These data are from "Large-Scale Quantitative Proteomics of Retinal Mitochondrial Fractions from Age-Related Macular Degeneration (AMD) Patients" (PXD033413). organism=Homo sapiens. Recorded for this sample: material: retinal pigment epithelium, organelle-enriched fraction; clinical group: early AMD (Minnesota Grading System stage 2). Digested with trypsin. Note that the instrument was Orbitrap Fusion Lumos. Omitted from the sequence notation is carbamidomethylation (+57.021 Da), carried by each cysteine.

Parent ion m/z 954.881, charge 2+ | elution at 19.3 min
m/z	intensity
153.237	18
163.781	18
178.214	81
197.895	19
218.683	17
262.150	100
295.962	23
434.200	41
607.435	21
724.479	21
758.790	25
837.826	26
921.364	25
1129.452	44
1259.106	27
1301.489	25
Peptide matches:
1. YAASNTGDHADEQDGDSR (confidence 0.90)
Modified residues: none
Elemental formula: C74H109N25O35
Monoisotopic mass: 1907.7518 Da
Share of listed intensity explained: 54%
Protein match: GATOR1 complex protein NPRL3 (NPRL3, Q12980)
Location: 46-63
Neutral mass: 1907.747 Da
Residues the ladder does not order: Y1-A2, A3-S4, N5-T6, G7-D8, H9-A10, D11-D14, G15-D16, S17-R18
Annotation: 262.15 = y2; 434.20 = y4; 758.79 = y14++; 837.83 = y16++; 921.36 = y8; 1129.45 = y10; 1301.49 = y12